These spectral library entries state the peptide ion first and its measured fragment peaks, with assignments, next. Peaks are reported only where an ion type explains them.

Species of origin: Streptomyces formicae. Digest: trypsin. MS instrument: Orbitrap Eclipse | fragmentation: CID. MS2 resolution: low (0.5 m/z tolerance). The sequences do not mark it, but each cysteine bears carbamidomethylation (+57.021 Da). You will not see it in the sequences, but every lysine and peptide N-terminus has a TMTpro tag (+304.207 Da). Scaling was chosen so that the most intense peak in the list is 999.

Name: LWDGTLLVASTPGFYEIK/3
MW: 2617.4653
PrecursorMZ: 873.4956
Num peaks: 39
451.34 203 y1
452.30 40 y1 iso1
552.36 288 b7^2
579.34 306 y7^2
601.86 488 b8^2
637.36 446 b9^2
671.90 160 b10-18^2
680.91 47 b10^2
693.50 94 y3
694.45 40 y3 iso1
709.03 48 y10^2
722.42 492 b11-18^2
731.44 51 b11^2
856.51 204 y4
857.52 89 y4 iso1
859.47 46 b5-18
990.54 76 b6
1003.54 29 y5
1060.58 44 y6
1084.56 39 b17^2
1085.63 54 b7-18
1103.72 84 b7
1104.66 64 b7 iso1
1157.69 999 y7
1202.78 117 b8
1203.71 108 b8 iso1
1258.71 62 y8
1259.72 61 y8 iso1
1273.81 80 b9
1345.76 53 y9
1346.74 50 y9 iso1
1360.83 30 b10
1361.73 31 b10 iso1
1416.79 23 y10
1417.78 25 y10 iso1
1443.81 96 b11-18
1444.82 80 b11-18 iso1
1461.82 123 b11
1462.86 132 b11 iso1
Conf.: 0.99

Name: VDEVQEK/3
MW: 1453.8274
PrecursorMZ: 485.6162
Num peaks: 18
354.68 555 y3^2
374.20 648 b4^2
404.29 83 b1 or y4^2
438.25 383 b5^2
451.24 999 y1
452.29 193 y1 iso1
479.90 108 prec-18^3
503.23 279 b6^2
519.38 35 b2
580.35 608 y2
648.38 981 b3
691.44 125 y3-17
692.40 48 y3-17 iso1
708.40 79 y3
709.40 28 y3 iso1
747.44 475 b4
875.57 65 b5
876.42 27 b5 iso1
Conf.: 0.99

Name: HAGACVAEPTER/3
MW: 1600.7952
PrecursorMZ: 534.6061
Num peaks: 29
175.06 25 y1
285.63 165 b3^2
286.13 25 y2-18
321.11 254 b4^2
387.17 205 y3-18
401.21 764 y7^2 or b5^2
405.22 337 y3
442.24 222 b1
450.69 781 b6^2
481.20 93 y8^2
486.28 549 b7^2
502.29 575 y4
503.24 110 y4 iso1
513.27 68 b2
516.77 133 y9^2
550.74 458 b8^2
570.34 34 b3
631.36 315 y5
641.32 130 b4
642.29 30 b4 iso1
702.34 999 y6
703.34 257 y6 iso1
714.32 30 b11^2
801.44 307 y7 or b5
900.48 14 b6
961.45 118 y8
962.42 28 y8 iso1
1032.47 14 y9
1100.51 20 b8
Conf.: 0.99

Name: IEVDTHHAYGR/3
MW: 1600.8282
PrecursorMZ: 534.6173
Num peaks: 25
232.14 28 y2
302.14 210 y5^2
371.08 134 y6^2
395.14 129 y3
396.21 49 y3 iso1
421.16 999 y7^2
466.28 360 y4
467.11 132 y4 iso1
478.73 63 y8^2
491.25 127 b6-18^2
500.23 200 b6^2
547.25 187 b2
569.29 153 b7^2
603.24 542 y5
646.30 36 b3
714.43 22 b10^2
723.29 100 y6-17
740.29 54 y6
761.43 816 b4
762.43 432 b4 iso1
844.43 32 b5-18
862.50 159 b5
863.52 114 b5 iso1
999.51 69 b6
1000.46 32 b6 iso1
Conf.: 0.99

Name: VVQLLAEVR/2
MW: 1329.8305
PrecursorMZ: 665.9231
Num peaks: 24
274.16 474 y2
376.20 122 a1
403.20 28 y3
404.30 371 b1
457.23 39 y4-17
474.19 46 y4
503.28 125 b2
504.35 25 b2 iso1
631.44 149 b3
656.83 131 prec-18^2
700.40 60 y6
744.50 189 b4
745.43 29 b4 iso1
828.48 160 y7
829.48 48 y7 iso1
857.50 201 b5
858.41 62 b5 iso1
927.58 572 y8
1029.67 28 a7
1040.55 24 b7-17
1057.65 999 b7
1058.65 112 b7 iso1
1156.68 174 b8
1157.69 46 b8 iso1
Conf.: 0.99